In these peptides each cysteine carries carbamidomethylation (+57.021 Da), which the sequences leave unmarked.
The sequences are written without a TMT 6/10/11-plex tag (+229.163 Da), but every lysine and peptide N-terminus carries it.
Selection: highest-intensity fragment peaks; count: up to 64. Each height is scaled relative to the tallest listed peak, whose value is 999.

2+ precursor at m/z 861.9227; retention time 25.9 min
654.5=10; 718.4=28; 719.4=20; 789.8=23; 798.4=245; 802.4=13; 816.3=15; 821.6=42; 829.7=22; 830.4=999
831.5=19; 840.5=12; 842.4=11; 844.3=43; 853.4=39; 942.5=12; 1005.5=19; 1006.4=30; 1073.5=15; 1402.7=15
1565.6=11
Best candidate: NM[Oxidation]QVPQESLEM[Oxidation]R
Estimated confidence: 60%
Measured neutral mass: 1721.831 Da
Peak annotations:
798.4 b5-NH3
718.4 b4

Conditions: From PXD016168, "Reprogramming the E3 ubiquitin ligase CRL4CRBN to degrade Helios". Organism of origin: Homo sapiens. Sample conditions: run type: fraction series; strain: Jurkat; material: cells; health: T-cell acute lymphoblastic leukemia cell line; time: 4 hours; tmt channels: vehicle (DMSO) x3, ALV1 1 µM, ALV2 1 µM; fraction: 7. The proteins underwent trypsin digestion. Setup: Orbitrap Fusion Lumos, CID. Fragments were measured at unit resolution, so match them within 0.5 m/z.